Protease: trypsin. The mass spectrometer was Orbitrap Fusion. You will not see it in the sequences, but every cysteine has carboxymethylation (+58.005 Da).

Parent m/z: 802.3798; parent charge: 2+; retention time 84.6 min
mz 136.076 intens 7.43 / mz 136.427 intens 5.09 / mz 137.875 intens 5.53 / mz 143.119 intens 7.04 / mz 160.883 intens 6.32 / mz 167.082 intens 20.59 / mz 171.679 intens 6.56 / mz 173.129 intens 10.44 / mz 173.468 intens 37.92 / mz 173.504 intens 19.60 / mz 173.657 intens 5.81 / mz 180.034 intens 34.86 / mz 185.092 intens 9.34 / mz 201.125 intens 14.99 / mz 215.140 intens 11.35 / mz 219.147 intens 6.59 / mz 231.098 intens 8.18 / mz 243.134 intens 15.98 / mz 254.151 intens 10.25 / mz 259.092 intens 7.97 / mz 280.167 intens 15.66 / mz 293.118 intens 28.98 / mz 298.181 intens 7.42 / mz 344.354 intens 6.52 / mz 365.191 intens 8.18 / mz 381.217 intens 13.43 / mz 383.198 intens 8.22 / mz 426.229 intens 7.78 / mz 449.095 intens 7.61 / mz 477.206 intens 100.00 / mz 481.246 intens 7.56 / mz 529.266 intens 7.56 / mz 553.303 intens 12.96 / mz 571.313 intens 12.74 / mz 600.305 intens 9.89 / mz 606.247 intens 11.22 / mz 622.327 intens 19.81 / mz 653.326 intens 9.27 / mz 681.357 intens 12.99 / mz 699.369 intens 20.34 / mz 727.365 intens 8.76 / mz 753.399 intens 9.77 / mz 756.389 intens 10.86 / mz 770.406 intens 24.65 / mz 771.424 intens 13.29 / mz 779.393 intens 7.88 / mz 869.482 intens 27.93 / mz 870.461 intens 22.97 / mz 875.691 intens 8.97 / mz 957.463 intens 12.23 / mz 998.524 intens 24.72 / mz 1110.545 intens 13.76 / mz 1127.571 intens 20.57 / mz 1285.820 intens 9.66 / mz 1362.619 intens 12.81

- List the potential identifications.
  - AVTEGIQAVEEPSIC - 99%

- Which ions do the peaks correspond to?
  477.206 [y4], 180.034 [y1], 293.118 [y2], 869.482 [b9], 998.524 [b10], 770.406 [b8], 167.082 [internal PS-H2O], 1127.571 [b11], 699.369 [b7], 280.167 [internal PSI-H2O], 201.125 [internal VT], 1110.545 [b11-NH3], 681.357 [b7-H2O], 553.303 [b6-H2O], 571.313 [b6], 606.247 [y5], 173.129 [internal VT-CO], 254.151 [b3-H2O], 185.092 [internal PS], 383.198 [b4-H2O], 231.098 [internal TE], 259.092 [internal EE], 298.181 [internal PSI], 143.119 [a2]